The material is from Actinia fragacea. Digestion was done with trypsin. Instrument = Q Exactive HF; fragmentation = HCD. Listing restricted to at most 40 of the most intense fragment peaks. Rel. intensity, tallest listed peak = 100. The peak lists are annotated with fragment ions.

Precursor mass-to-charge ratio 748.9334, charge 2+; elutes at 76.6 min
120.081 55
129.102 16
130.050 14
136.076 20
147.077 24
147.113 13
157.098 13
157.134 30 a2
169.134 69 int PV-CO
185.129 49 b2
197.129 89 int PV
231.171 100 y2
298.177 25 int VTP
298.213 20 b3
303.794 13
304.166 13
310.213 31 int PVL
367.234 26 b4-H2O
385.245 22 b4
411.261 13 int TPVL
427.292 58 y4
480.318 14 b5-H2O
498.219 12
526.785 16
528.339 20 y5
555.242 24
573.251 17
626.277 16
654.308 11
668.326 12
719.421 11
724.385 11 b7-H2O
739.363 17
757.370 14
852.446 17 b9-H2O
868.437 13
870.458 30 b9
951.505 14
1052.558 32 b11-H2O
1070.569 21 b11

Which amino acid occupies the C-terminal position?
Valine (V)

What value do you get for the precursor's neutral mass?
In daltons, 1495.852, from (m/z − 1.00728) × 2.

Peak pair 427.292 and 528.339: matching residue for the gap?
Taking the difference yields 101.047, in agreement with threonine (T), residue mass 101.048.

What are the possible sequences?
ALLSIDEGAVTPVLV, 99%

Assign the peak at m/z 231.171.
m/z: 231.171 | Ion: y2 | Description: the last 2 residues (LV), charge 1+

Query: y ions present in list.
y2, y4 and y5.

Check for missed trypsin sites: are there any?
Zero.

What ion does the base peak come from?
What appears at m/z 231.171 is y2, namely the last 2 residues (LV), charge 1+.